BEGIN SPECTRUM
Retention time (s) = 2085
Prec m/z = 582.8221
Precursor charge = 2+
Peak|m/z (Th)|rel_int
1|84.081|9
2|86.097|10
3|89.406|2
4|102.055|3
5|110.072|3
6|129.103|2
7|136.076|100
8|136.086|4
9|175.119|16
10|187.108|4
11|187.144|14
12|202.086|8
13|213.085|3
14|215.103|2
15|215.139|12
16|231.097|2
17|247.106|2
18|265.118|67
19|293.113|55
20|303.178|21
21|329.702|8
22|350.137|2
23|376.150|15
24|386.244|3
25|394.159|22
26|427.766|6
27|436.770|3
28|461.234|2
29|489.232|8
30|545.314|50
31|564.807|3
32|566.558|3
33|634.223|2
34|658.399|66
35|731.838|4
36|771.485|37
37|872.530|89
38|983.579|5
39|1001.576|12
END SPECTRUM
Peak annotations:
mz,ion
175.119,y1+
303.178,y2+
545.314,y3+
658.399,y4+
329.702,y4++
771.485,y5+
386.244,y5++
872.530,y6+
436.770,y6++
1001.576,y7+
293.113,b2+
394.159,b3+
427.766,y6-H2O++
376.150,b3-H2O+
489.232,b4-H2O+
265.118,a2+
187.144,int. TL-CO
213.085,int. ET-H2O
215.139,int. TL
231.097,int. ET
86.097,imm L/I
102.055,imm E
136.076,imm Y
Likeliest peptide: YETLLK(+114.04)QR
Reliability: almost certain
Modifications: a diglycine remnant of ubiquitin on K6; Chemical formula: C51H85N15O16; Monoisotopic mass: 1163.6299 Da; Mass error: -0.2 ppm; Bonds covered: 7 of 7; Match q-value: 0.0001

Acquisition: The sample was obtained from Mus musculus. Conditions of this sample: material: macrophages; treatment: vehicle (PBS); extract: K-ε-GG ubiquitin remnant peptide enrichment. The enzyme used for digestion was trypsin. Fragmentation: HCD; instrument: Q Exactive.